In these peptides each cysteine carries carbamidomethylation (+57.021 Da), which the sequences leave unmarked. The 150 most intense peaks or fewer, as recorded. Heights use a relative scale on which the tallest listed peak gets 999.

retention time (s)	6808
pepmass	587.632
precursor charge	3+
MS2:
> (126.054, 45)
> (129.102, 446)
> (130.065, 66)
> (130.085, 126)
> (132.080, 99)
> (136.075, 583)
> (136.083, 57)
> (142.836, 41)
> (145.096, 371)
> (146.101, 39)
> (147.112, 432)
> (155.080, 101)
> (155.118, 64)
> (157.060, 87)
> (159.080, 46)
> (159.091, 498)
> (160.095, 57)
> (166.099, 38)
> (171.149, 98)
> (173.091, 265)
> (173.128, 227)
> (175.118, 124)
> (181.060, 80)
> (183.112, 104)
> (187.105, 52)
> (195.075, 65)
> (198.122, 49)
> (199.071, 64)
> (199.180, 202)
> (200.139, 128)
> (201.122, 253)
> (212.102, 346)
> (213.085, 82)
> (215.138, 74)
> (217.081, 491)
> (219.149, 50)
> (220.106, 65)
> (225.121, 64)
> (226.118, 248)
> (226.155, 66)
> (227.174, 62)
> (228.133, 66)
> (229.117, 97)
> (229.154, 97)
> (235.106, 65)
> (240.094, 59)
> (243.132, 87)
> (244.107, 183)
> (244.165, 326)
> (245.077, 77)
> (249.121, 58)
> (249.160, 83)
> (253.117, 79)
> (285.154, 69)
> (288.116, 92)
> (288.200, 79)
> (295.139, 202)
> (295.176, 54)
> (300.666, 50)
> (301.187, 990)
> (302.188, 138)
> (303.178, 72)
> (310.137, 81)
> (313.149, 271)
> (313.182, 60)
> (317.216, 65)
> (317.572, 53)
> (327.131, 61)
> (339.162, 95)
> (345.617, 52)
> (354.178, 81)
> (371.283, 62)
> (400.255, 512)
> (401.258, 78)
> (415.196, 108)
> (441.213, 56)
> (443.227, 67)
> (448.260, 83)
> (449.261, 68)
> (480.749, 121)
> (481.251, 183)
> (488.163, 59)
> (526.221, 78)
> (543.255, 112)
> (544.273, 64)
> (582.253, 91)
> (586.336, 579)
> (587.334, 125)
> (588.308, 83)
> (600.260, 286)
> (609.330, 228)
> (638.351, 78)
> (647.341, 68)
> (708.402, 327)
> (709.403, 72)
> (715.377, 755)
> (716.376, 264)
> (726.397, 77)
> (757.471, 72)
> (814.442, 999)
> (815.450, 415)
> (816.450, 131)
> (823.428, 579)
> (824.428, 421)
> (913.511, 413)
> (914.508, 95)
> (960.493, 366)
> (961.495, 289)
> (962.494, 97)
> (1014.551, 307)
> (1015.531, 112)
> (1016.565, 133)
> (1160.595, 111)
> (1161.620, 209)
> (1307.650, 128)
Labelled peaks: [(129.10, "y1-H2O"), (130.09, "y1-NH3"), (145.10, "a2"), (146.10, "a2+i"), (147.11, "y1"), (155.08, "b2-H2O"), (159.09, "Imm-W"), (160.10, "Imm-W+i"), (173.09, "b2"), (173.13, "int(TV-CO)"), (183.11, "int(TV-H2O)"), (201.12, "int(TV)"), (212.10, "int(PN)"), (213.09, "int(DP)"), (226.16, "y2-H2O"), (229.12, "int(VE)"), (244.17, "y2"), (249.12, "int(TF)"), (285.15, "y5-NH3²⁺"), (288.12, "b3"), (295.14, "int(PNT-H2O)"), (301.19, "y3"), (302.19, "y3+i"), (313.15, "int(PNT)"), (327.13, "int(DPN)"), (400.26, "y4"), (401.26, "y4+i"), (415.20, "int(VEW)"), (448.26, "y8-H2O²⁺"), (582.25, "b6-H2O"), (600.26, "b6"), (715.38, "y6"), (716.38, "y6+i"), (814.44, "y7"), (815.45, "y7+i"), (816.45, "y7+2i"), (913.51, "y8"), (914.51, "y8+i"), (1014.55, "y9"), (1161.62, "y10")]
Leading candidate: TADPNTFTVVEWVGPK [near certain]
Theoretical neutral mass: 1759.8781 Da
Explained intensity: 53%
Cleavages seen: 11 of 15
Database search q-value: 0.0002

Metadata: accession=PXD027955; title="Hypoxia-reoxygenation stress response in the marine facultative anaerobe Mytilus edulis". The analysed material came from Mytilus edulis. Conditions of this sample: material: digestive gland mitochondria; extract: phosphoprotein enrichment; treatment: normoxic control. Enzyme: trypsin. Note that the instrument was Q Exactive.